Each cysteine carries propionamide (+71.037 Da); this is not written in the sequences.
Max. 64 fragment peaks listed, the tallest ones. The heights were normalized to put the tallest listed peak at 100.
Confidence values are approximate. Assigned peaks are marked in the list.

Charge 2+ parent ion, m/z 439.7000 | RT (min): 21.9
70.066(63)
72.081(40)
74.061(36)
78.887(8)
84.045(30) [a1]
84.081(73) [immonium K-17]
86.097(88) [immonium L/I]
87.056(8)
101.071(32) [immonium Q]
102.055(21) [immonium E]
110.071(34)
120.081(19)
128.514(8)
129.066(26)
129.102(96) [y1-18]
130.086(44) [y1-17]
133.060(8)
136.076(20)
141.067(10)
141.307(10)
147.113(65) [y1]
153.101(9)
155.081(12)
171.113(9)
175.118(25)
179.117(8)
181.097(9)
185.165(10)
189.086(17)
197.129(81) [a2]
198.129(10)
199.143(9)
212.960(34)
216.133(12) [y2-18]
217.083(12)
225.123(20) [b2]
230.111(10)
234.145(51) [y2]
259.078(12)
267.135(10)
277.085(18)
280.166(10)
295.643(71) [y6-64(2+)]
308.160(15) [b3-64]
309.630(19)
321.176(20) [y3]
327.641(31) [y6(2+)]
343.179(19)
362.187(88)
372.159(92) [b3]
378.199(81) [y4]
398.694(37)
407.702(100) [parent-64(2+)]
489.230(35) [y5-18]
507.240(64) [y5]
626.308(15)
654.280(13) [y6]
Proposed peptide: [-17.0265]-QLM[+15.9949]EGSSK
Estimated confidence: confident
Calculated mass: 877.3851 Da; Explained intensity: 62%; Backbone bonds with an ion: 6 of 7; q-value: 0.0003; Source protein: 3-hydroxyisobutyryl-CoA hydrolase, mitochondrial (HIBCH, Q2HJ73); Protein positions: 313-320; Observed mass: 877.385 Da

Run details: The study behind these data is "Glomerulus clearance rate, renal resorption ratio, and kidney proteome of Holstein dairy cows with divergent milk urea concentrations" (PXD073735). Organism(s): Bos taurus. The sample: strain: German Holstein; material: kidney cortex and medulla; medium: total mixed ration, 15% crude protein. The proteins were cleaved with trypsin. Measured on Q Exactive HF.